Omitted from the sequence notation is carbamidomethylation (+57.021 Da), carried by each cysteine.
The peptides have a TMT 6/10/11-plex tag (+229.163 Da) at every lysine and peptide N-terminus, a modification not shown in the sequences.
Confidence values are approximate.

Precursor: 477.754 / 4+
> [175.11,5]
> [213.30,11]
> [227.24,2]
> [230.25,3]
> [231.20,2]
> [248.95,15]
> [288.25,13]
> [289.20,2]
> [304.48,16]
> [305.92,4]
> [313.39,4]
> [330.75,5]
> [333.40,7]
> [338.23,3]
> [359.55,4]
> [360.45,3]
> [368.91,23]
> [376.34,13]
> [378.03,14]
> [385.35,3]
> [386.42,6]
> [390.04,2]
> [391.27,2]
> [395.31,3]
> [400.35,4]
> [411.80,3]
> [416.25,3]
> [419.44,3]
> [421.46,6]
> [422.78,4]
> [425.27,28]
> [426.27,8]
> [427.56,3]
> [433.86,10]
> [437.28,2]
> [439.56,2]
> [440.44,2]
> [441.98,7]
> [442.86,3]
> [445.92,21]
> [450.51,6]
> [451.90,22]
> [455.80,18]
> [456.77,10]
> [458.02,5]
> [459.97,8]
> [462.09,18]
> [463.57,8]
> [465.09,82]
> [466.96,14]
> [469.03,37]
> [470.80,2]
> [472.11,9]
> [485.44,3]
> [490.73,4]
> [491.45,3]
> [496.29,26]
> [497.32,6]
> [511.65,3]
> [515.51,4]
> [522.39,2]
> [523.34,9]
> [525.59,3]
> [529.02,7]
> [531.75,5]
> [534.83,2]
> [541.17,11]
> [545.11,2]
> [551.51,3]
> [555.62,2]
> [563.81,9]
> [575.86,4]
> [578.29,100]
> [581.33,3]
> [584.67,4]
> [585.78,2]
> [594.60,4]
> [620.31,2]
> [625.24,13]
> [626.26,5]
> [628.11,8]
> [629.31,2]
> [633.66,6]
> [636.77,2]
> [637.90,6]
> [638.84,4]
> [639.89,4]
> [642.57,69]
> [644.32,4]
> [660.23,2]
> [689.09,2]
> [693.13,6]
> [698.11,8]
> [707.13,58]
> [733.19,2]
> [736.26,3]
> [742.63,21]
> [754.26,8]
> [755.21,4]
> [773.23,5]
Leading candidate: RAPTWSPEEEAHLR, probability 99%
Modified residues: only the fixed ones
Formula: C81[13C]4H131N24[15N]O25
Cleavages seen: 7 of 13
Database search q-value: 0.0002
Protein's organism: Homo sapiens
Interpreted peaks: 175.11 [y1], 213.30 [y3(2+)], 248.95 [y4(2+)], 288.25 [y2], 425.27 [y3], 426.27 [y3+i], 465.09 [b6(2+)], 496.29 [y4], 497.32 [y4+i], 541.17 [b12(3+)], 578.29 [b8(2+)], 625.24 [y5], 626.26 [y5+i], 642.57 [b9(2+)], 707.13 [b10(2+)], 742.63 [b11(2+)]

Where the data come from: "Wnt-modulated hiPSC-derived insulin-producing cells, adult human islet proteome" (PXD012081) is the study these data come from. Origin (species): Homo sapiens. Proteins were proteolysed with trypsin. Instrument used: Orbitrap Fusion. Fragmentation used: CID. Fragment m/z values are accurate only to about 0.5.